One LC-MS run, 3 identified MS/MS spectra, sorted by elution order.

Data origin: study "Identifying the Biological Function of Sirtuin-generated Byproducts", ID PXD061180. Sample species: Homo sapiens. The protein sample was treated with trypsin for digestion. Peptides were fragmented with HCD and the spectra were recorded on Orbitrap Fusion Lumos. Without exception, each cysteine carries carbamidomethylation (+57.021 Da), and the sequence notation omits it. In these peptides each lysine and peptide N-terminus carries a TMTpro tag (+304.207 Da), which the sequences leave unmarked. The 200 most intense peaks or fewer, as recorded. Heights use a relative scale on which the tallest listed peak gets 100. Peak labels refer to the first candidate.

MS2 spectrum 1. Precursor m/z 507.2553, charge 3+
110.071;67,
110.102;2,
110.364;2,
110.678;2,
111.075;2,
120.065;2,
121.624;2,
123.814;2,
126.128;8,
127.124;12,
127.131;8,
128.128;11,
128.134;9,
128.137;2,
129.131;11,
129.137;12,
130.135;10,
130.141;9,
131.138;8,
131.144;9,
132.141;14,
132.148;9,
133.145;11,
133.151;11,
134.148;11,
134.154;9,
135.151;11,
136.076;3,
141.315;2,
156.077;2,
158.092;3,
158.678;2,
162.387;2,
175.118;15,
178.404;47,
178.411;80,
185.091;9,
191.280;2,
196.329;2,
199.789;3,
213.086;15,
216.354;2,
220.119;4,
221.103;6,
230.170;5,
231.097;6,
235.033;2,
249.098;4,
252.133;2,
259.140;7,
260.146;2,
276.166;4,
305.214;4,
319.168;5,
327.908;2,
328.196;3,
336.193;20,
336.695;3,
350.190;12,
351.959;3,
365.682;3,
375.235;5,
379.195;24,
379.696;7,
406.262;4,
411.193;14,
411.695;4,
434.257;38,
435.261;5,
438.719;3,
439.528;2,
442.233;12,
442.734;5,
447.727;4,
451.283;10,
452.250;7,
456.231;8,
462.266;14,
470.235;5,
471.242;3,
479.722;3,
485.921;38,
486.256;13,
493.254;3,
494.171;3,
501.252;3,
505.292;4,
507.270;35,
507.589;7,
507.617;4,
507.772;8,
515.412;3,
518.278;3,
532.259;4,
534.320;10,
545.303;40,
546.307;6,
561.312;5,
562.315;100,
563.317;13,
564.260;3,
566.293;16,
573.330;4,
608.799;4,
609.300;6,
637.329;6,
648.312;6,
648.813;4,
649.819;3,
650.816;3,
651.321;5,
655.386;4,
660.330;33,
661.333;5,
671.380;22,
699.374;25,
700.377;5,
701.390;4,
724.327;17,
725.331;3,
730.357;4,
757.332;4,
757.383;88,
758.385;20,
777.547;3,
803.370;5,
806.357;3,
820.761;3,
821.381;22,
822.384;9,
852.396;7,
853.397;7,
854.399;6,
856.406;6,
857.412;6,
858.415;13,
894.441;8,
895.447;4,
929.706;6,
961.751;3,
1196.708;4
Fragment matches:
- 562.315: b2
- 757.383: y7-CH4SO
- 110.071: imm(H)
- 545.303: y5-CH4SO
- 434.257: b1
- 485.921: p-CH4SO+++
- 660.330: y6-CH4SO
- 699.374: b3
- 379.195: y7-CH4SO++
- 821.381: y7
- 671.380: a3
- 758.385: y7-CH4SO isotope
- 724.327: y6
- 175.118: y1
- 132.141: tag reporter
- 411.193: y7++
- 462.266: y4
- 563.317: b2 isotope
- 486.256: p-CH4SO+++ isotope
- 127.124: tag reporter
- 129.137: tag reporter
- 350.190: b3++
- 133.151: tag reporter
- 128.128: tag reporter
- 135.151: tag reporter
- 129.131: tag reporter
- 133.145: tag reporter
- 134.148: tag reporter
- 130.135: tag reporter
- 534.320: a2
- 128.134: tag reporter
- 130.141: tag reporter
- 134.154: tag reporter
- 131.144: tag reporter
- 822.384: y7 isotope
- 132.148: tag reporter
- 126.128: tag reporter
- 127.131: tag reporter
- 131.138: tag reporter
- 894.441: y8-CH4SO
- 456.231: b5++
- 259.140: y2-NH3
- 379.696: y7-CH4SO++ isotope
- 609.300: y5
- 546.307: y5-CH4SO isotope
- 375.235: y3
- 661.333: y6-CH4SO isotope
- 700.377: b3 isotope
- 803.370: y7-H2O
- 435.261: b1 isotope
- 406.262: a1
- 447.727: y8-CH4SO++
- 276.166: y2
- 305.214: intact tag
- 411.695: y7++ isotope
- 895.447: y8-CH4SO isotope
- 725.331: y6 isotope
- 479.722: y8++
- 564.260: b7-H2O++
- 501.252: p-H2O+++
- 158.092: y1-NH3
- 260.146: y2-NH3 isotope
- 128.137: tag reporter
ID: EQHPDM(+15.99)SVTR
Match probability: 99%
Calculated monoisotopic mass: 1518.7421 Da; Explained intensity: 64%; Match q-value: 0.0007

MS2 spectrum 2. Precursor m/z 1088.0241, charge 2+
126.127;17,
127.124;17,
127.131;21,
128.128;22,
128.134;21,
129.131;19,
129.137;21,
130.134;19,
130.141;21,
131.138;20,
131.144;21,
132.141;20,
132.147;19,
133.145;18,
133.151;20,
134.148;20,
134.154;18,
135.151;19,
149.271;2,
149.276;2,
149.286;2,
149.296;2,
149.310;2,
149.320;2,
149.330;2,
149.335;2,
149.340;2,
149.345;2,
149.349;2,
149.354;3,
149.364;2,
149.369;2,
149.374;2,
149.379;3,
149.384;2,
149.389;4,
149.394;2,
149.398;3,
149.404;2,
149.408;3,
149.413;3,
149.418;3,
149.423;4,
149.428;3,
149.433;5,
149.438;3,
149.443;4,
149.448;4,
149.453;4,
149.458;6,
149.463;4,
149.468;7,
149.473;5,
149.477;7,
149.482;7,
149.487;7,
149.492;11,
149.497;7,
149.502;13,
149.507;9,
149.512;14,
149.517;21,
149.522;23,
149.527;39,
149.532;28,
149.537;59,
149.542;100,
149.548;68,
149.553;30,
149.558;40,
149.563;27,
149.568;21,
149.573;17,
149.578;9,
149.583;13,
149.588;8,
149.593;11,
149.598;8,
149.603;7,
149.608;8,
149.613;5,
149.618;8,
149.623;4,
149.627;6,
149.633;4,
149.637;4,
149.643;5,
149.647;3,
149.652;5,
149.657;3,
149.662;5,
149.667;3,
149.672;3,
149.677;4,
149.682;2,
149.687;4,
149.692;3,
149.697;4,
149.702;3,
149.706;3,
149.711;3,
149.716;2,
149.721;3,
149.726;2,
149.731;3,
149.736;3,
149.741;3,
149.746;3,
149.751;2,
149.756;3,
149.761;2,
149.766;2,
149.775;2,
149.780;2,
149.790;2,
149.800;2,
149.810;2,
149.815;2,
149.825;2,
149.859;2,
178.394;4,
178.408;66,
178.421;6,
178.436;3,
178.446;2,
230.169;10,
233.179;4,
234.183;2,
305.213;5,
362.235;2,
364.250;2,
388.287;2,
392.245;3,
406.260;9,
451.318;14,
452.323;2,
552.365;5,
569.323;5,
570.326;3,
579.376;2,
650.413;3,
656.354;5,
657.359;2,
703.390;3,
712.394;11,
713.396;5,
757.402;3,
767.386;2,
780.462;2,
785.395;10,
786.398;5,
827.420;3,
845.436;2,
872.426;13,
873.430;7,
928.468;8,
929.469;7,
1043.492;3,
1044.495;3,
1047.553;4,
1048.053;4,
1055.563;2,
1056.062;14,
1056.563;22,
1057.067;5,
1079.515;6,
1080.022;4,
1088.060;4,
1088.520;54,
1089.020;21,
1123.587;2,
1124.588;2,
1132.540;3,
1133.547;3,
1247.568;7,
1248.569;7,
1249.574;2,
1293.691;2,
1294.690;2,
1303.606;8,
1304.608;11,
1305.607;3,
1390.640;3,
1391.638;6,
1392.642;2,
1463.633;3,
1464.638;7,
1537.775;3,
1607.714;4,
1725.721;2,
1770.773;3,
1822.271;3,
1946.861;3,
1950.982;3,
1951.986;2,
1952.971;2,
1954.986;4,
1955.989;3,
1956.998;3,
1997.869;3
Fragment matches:
- 128.128: tag reporter
- 129.137: tag reporter
- 128.134: tag reporter
- 130.141: tag reporter
- 127.131: tag reporter
- 131.144: tag reporter
- 134.148: tag reporter
- 132.141: tag reporter
- 131.138: tag reporter
- 133.151: tag reporter
- 135.151: tag reporter
- 130.134: tag reporter
- 129.131: tag reporter
- 132.147: tag reporter
- 134.154: tag reporter
- 133.145: tag reporter
- 127.124: tag reporter
- 126.127: tag reporter
- 451.318: y1
- 872.426: b5
- 1304.608: y8 isotope
- 712.394: y3
- 785.395: b4
- 406.260: b1
- 928.468: y5
- 1303.606: y8
- 929.469: y5 isotope
- 1248.569: b8 isotope
- 873.430: b5 isotope
- 1247.568: b8
- 569.323: b2
- 305.213: intact tag
- 552.365: y2
- 656.354: b3
- 786.398: b4 isotope
- 713.396: y3 isotope
- 1390.640: y9
- 1044.495: y6 isotope
- 1463.633: b10
- 1305.607: y8 2nd isotope
- 757.402: a4
- 827.420: y4
- 1132.540: b7
- 1043.492: y6
- 570.326: b2 isotope
- 1133.547: b7 isotope
- 452.323: y1 isotope
- 657.359: b3 isotope
- 767.386: b4-H2O
- 1249.574: b8 2nd isotope
ID: TYSESPYDTDCTK
Match probability: 90%
Calculated monoisotopic mass: 2174.0335 Da; Explained intensity: 31%; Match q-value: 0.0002

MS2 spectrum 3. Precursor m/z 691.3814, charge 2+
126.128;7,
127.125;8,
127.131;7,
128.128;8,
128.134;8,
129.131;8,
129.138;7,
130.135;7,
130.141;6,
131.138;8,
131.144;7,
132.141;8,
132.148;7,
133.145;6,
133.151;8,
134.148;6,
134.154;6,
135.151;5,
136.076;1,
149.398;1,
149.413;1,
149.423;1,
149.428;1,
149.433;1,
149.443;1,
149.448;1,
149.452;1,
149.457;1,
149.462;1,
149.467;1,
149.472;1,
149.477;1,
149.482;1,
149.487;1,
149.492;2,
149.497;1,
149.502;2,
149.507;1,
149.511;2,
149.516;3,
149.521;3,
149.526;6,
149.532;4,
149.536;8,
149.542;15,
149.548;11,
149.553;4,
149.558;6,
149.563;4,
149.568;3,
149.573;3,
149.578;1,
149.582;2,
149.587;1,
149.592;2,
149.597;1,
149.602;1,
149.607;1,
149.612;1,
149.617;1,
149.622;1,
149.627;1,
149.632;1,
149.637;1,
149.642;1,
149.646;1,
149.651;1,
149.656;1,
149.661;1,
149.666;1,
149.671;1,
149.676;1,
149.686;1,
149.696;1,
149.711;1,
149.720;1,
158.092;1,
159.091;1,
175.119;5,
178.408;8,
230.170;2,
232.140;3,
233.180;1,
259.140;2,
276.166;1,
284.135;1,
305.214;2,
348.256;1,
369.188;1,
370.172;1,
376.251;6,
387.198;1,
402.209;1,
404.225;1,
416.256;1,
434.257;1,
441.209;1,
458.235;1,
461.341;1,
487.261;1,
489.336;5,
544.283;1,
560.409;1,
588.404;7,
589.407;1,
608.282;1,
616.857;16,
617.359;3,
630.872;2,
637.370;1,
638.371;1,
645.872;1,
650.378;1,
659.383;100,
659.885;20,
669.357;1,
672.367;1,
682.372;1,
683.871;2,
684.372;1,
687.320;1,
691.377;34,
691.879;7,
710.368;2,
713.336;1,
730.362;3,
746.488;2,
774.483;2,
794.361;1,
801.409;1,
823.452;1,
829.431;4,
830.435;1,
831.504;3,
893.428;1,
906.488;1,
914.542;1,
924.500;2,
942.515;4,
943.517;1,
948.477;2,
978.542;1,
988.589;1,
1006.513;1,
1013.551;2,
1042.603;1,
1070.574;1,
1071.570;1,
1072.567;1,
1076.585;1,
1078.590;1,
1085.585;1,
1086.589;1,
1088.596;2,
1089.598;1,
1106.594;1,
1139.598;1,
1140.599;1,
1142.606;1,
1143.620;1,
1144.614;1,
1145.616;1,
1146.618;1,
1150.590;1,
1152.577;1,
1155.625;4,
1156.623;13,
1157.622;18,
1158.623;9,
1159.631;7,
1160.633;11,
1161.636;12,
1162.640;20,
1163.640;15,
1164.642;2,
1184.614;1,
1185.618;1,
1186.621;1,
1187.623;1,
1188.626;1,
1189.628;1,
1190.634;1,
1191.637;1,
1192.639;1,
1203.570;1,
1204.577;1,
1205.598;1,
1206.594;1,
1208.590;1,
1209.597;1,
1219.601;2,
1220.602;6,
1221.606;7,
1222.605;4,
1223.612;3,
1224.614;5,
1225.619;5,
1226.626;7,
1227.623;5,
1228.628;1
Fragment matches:
- 659.383: p-CH4SO++
- 659.885: p-CH4SO++ isotope
- 133.151: tag reporter
- 128.128: tag reporter
- 128.134: tag reporter
- 131.138: tag reporter
- 127.125: tag reporter
- 129.131: tag reporter
- 132.141: tag reporter
- 129.138: tag reporter
- 127.131: tag reporter
- 131.144: tag reporter
- 132.148: tag reporter
- 588.404: b3
- 130.135: tag reporter
- 126.128: tag reporter
- 130.141: tag reporter
- 133.145: tag reporter
- 376.251: b1
- 134.148: tag reporter
- 134.154: tag reporter
- 135.151: tag reporter
- 489.336: b2
- 175.119: y1
- 942.515: y8-CH4SO
- 829.431: y7-CH4SO
- 730.362: y6-CH4SO
- 831.504: b5
- 1088.596: b7-H2O
- 259.140: y2-NH3
- 746.488: a4
- 774.483: b4
- 305.214: intact tag
- 914.542: b6-CH4SO
- 461.341: a2
- 348.256: a1
- 544.283: y5-CH4SO
- 1190.634: b8-H2O isotope
- 404.225: y3
- 1006.513: y8
- 1191.637: b8-H2O 2nd isotope
- 560.409: a3
- 158.092: y1-NH3
- 1189.628: b8-H2O
- 893.428: y7
- 682.372: p-H2O++
- 276.166: y2
- 159.091: imm(W)
- 1192.639: b8-H2O 3rd isotope
- 794.361: y6
- 943.517: y8-CH4SO isotope
- 387.198: y3-NH3
- 589.407: b3 isotope
- 1042.603: b7-CH4SO
- 608.282: y5
- 1106.594: b7
- 1089.598: b7-H2O isotope
- 830.435: y7-CH4SO isotope
- 978.542: b6
- 487.261: y4-CH4SO
ID: AIVWGM(+15.99)QTR
Match probability: 90%
Calculated monoisotopic mass: 1380.7508 Da; Explained intensity: 45%; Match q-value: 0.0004